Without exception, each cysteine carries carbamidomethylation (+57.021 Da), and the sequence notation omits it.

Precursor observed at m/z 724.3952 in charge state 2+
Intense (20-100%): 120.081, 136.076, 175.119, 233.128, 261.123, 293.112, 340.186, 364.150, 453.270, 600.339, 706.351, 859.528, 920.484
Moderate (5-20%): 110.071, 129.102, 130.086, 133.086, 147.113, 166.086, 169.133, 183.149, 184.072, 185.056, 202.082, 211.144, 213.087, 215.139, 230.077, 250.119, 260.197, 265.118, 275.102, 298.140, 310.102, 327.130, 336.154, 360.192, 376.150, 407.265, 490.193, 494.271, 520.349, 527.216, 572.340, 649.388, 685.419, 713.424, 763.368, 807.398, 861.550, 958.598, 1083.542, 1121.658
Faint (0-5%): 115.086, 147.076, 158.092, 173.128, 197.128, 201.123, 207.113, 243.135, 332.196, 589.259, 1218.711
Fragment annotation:
* 120.081 = Imm-F
* 129.102 = y1-18
* 130.086 = y1-17
* 136.076 = Imm-Y
* 147.113 = y1
* 202.082 = a2
* 230.077 = b2
* 260.197 = y2
* 310.102 = b3-17
* 327.130 = b3
* 340.186 = internal PLE
* 360.192 = internal PYV
* 376.150 = internal DPY
* 407.265 = y3
* 453.270 = internal PLEL
* 490.193 = b4
* 520.349 = y4
* 589.259 = b5
* 600.339 = internal PLELF
* 649.388 = y5
* 713.424 = internal PLELFL
* 859.528 = y7
* 958.598 = y8
* 1121.658 = y9
* 1218.711 = y10
Candidate: NDPYVPLELFLK (0.99)
Formula: C70H106N14O19
Matched intensity: 47%
Bonds covered: 9 of 11
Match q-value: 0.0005
Observed mass: 1446.776 Da
Order not fixed by the main ion series: N1-D2, P6-L7

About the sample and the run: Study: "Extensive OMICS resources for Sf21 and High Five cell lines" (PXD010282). Organisms in this study: Spodoptera frugiperda and Trichoplusia ni. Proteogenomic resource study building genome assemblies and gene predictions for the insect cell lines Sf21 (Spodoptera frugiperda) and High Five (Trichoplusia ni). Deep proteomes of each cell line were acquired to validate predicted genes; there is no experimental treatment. Conditions of this sample: strain: Sf21; material: cells; extract: tryptic peptides, high pH reversed-phase prefractionated; method: MaxQuant Andromeda peak list, HCD FTMS. For digestion, trypsin was used. Fragment peaks have been charge-reduced to 1+ wherever their charge could be determined.